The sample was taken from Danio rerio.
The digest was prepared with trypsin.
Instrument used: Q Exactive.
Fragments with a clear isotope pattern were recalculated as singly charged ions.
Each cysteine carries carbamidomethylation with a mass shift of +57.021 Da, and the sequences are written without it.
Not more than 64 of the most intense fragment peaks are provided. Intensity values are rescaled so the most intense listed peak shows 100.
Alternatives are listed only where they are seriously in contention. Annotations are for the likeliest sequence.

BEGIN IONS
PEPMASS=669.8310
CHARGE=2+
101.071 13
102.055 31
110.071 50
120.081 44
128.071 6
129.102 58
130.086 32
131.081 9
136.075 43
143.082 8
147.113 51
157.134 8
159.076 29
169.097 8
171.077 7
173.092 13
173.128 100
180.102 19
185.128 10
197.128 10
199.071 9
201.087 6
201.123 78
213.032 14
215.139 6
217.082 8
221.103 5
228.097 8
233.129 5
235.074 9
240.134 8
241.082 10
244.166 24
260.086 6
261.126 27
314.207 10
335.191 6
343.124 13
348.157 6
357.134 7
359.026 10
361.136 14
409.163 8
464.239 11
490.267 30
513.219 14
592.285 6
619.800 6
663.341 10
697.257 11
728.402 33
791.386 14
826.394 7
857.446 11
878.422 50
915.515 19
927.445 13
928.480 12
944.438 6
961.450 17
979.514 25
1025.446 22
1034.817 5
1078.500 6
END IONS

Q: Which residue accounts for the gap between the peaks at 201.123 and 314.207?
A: A gap of 113.084 fits leucine or isoleucine (L/I), residue mass 113.084.

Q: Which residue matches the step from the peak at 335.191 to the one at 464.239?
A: The separation is 129.048, consistent with glutamate (E) at residue mass 129.043.

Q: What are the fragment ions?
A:
101.071: imm(Q)
102.055: imm(E)
129.102: y1-18
130.086: y1-17
147.113: y1
173.128: a2
201.123: b2
314.207: b3
335.191: y3
348.157: int. IM(ox)S
464.239: y4
592.285: y5
791.386: y7
878.422: y8
1025.446: y9

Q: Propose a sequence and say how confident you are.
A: SIIM(ox)SAQQESTK
P(correct): 99%
Alternatives: none